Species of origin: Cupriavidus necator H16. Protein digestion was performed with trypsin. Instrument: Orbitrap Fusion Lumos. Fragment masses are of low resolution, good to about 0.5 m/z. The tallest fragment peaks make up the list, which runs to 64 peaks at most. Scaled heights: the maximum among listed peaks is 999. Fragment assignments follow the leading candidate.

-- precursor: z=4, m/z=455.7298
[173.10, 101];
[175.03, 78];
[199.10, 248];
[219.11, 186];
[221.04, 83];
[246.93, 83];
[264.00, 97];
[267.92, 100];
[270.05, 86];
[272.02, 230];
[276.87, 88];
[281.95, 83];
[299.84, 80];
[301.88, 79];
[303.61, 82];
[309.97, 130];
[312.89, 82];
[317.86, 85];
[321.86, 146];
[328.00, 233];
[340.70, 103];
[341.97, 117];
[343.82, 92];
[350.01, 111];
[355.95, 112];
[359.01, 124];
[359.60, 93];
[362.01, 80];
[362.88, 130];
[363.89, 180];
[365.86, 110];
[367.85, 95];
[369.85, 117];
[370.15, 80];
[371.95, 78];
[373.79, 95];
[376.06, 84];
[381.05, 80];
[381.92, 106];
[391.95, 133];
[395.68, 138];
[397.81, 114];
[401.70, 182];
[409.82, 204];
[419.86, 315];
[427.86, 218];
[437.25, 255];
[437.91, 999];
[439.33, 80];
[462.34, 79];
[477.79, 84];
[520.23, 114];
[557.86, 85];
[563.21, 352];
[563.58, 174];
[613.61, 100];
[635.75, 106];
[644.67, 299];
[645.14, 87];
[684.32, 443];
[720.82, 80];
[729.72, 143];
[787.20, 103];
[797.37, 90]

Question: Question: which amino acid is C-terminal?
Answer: That is arginine (R).

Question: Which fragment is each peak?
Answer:
* 175.03 = y1
* 563.21 = y9²⁺
* 645.14 = y10²⁺
* 391.95 = b7²⁺
* 720.82 = y12-H2O²⁺
* 219.11 = a2

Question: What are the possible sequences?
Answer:
- VFDGLYSTSERDKFR (confidence 99%)

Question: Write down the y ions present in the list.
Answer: y1, y9 and y10.